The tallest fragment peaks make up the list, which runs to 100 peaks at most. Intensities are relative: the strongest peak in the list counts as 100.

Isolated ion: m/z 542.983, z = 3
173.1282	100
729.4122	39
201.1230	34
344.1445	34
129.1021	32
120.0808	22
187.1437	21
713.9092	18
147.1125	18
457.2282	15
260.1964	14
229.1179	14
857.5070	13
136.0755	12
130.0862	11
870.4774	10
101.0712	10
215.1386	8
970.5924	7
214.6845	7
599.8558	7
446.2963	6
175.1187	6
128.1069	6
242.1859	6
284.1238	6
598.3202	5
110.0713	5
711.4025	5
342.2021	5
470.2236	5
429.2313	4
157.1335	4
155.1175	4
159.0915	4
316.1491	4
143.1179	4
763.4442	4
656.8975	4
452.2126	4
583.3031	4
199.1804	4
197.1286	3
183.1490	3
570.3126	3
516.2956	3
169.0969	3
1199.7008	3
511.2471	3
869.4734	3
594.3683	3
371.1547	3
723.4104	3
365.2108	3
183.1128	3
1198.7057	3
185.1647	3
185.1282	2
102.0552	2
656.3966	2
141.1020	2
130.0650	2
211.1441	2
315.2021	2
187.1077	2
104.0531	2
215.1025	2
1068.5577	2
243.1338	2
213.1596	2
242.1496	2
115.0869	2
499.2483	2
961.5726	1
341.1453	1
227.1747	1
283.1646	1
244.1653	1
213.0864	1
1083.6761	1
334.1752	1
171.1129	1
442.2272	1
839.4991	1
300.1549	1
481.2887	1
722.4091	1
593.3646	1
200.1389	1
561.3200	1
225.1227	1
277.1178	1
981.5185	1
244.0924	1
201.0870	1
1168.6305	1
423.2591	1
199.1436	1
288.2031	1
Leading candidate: TVDIDLLKPADSVLK (near certain, 99%)
Mods: none
Elemental formula: C73H127N17O24
Theoretical neutral mass: 1625.9240 Da
Share of listed intensity explained: 69%
Cleavages seen: 12 of 14
Observed mass: 1625.927 Da
Matched peaks: 147.1125: y1, 260.1964: y2, 446.2963: y4, 561.3200: y5, 729.4122: y7, 365.2108: y7++, 857.5070: y8, 970.5924: y9, 1083.6761: y10, 1198.7057: y11, 599.8558: y11++, 656.3966: y12++, 713.9092: y13++, 763.4442: y14++, 201.1230: b2, 316.1491: b3, 429.2313: b4, 129.1021: y1-H2O, 130.0862: y1-NH3, 242.1859: y2-H2O, 215.1386: y4-NH3++, 711.4025: y7-H2O, 839.4991: y8-H2O, 183.1128: b2-H2O, 173.1282: a2, 141.1020: PA-CO internal, 169.0969: PA internal, 185.1647: VL-CO internal, 187.1077: SV internal, 199.1804: LL-CO internal, 213.1596: VL internal, 215.1025: VD internal, 227.1747: LL internal, 229.1179: DI internal, 284.1238: PAD internal, 342.2021: IDL internal, 344.1445: DID internal, 371.1547: PADS internal, 457.2282: DIDL internal, 470.2236: PADSV internal, 583.3031: PADSVL internal, 1199.7008: y11 isotope

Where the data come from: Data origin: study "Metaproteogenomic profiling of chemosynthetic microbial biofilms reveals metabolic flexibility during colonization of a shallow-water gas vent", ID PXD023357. Proteins were digested with trypsin.